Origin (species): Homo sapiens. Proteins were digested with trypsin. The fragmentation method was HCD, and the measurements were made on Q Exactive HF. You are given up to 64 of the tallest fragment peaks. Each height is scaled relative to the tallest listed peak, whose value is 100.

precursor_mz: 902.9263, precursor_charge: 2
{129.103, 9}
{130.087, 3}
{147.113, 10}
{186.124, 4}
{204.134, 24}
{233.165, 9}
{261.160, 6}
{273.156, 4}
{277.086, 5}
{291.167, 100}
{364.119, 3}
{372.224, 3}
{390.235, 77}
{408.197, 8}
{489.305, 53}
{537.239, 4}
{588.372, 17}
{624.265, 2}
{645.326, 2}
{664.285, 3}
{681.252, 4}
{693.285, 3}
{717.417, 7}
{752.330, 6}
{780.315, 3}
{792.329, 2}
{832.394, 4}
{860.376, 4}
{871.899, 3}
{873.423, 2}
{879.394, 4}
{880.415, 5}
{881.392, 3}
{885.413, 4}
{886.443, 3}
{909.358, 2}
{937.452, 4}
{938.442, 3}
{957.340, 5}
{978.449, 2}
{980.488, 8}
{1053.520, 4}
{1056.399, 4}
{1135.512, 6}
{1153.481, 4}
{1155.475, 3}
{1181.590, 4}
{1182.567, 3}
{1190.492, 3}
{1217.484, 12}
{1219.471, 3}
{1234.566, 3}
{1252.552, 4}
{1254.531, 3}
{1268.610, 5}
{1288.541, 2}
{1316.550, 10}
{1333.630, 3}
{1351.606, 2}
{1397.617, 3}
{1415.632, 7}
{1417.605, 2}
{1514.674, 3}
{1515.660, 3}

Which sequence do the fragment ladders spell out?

From precursor m/z 902.9263 and charge 2+, the neutral mass comes to 1803.838 Da.

y series (read from the C-terminus; start 19.018, water plus a proton):
y1 147.113: +128.095 = K
y2 204.134: +57.021 = G
y3 291.167: +87.033 = S
y4 390.235: +99.068 = V
y5 489.305: +99.070 = V
y6 588.372: +99.067 = V
y7 717.417: +129.045 = E
y ion 1053.520: +336.103 = a stretch of undetermined residues
y ion 1181.590: +128.070 = a gap consistent with Q, or A + G
y ion 1268.610: +87.020 = S
Going from the last y ion to the whole peptide (MH+): 536.24 = a stretch of undetermined residues

b ions read from the N-terminal end; the starting point is a proton (1.007):
b2 261.160: +260.153 = a gap consistent with F + L/I
b3 408.197: +147.037 = M(+15.99)
b4 537.239: +129.042 = E
b5 624.265: +87.026 = S
b ion 752.330: +128.065 = a gap consistent with Q, or A + G
b ion 880.415: +128.085 = K
b ion 937.452: +57.037 = G
b ion 1217.484: +280.032 = a stretch of undetermined residues
b ion 1316.550: +99.066 = V
b ion 1415.632: +99.082 = V

Between the cleavages of b 937.452 and y 717.417, by the precursor mass: 150.98 = C(+47.98)

Combined: <260.153>M(ox)ES<128.065>KGC(triox)EVVVSGK. These steps give only the mass of each gap.

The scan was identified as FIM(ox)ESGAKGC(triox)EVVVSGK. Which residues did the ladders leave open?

- FI: calculated 260.152, observed 260.153
- GA: calculated 128.059, observed 128.065
Its calculated mass is 1803.838 Da, and the precursor gives 1803.838.

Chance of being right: 90%
Fragment assignments:
mz,ion
129.103,y1-H2O
130.087,y1-NH3
147.113,y1
186.124,y2-H2O
204.134,y2
233.165,a2
261.160,b2
273.156,y3-H2O
277.086,internal M(ox)E
291.167,y3
364.119,internal M(ox)ES
372.224,y4-H2O
390.235,y4
408.197,b3
489.305,y5
537.239,b4
588.372,y6
624.265,b5
717.417,y7
752.330,b7
880.415,b8
937.452,b9
1053.520,y10
1153.481,b11-CH4SO
1181.590,y12
1217.484,b11
1252.552,b12-CH4SO
1268.610,y13
1316.550,b12
1397.617,b13-H2O
1415.632,b13
1514.674,b14